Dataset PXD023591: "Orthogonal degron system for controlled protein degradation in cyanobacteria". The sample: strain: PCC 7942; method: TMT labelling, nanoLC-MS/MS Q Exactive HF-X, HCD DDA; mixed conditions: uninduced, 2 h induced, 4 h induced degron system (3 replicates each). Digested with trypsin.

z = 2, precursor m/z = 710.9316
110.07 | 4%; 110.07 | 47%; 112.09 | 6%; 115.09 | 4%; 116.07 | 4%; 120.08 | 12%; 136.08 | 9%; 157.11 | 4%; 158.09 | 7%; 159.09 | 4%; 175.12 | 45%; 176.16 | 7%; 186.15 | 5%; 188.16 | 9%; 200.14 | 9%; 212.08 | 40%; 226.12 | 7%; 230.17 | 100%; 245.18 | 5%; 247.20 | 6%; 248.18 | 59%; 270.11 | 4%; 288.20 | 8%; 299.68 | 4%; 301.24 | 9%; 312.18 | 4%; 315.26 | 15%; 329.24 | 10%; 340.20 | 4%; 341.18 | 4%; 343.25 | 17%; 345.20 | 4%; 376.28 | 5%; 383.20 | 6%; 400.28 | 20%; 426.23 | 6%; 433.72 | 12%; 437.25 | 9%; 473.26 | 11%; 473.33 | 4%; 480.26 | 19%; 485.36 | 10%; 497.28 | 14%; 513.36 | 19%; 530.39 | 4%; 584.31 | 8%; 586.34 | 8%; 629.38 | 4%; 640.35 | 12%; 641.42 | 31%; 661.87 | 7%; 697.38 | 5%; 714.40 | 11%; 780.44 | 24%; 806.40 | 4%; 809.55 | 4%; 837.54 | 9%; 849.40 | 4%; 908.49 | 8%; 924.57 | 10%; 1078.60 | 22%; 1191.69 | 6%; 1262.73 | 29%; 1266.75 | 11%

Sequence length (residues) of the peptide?
It has 11 residues.

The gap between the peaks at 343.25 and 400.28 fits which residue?
The interval measures 57.03 and matches glycine (G), residue mass 57.02.

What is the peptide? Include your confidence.
  [+229.1629]-LGIQPVSPPQR	near certain

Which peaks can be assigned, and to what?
{"imm. R-NH3": 112.09, "y1-H2O": 157.11, "y1-NH3": 158.09, "y1": 175.12, "whole tag": 230.17, "a1": 315.26, "b1": 343.25, "y3-NH3": 383.20, "b2": 400.28, "y4-NH3": 480.26, "a3": 485.36, "y4": 497.28, "b3": 513.36, "y5": 584.31, "b4": 641.42, "y7": 780.44, "a6": 809.55, "b6": 837.54, "y8": 908.49, "b7": 924.57, "y10": 1078.60}